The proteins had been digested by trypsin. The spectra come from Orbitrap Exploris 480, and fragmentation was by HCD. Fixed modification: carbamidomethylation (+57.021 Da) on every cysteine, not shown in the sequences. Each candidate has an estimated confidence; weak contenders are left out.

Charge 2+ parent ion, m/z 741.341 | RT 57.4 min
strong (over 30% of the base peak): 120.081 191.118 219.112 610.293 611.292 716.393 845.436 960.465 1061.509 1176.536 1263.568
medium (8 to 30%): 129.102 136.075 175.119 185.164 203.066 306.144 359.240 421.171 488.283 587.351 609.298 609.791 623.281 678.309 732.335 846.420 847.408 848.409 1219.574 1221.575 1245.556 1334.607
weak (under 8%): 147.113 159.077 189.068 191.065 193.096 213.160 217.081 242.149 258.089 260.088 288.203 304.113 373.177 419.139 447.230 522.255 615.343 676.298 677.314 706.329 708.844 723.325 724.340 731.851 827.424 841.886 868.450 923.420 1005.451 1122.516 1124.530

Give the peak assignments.
F immonium 120.081 | int. AS 159.077 | y1+ 175.119 | a2+ 191.118 | int. SD 203.066 | int. DT 217.081 | b2+ 219.112 | y2+ 288.203 | int. SDT 304.113 | b3+ 306.144 | y3+ 359.240 | int. SDTD 419.139 | b4+ 421.171 | y4+ 488.283 | y9-H2O++ 522.255 | y5+ 587.351 | y11-H2O++ 623.281 | y6+ 716.393 | precursor-H2O++ 732.335 | y7-H2O+ 827.424 | y7+ 845.436 | y8+ 960.465 | y9+ 1061.509 | y10+ 1176.536 | y11-H2O+ 1245.556 | y11+ 1263.568 | y12+ 1334.607

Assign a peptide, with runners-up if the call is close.
FASDTDEEVEAIR (almost certain)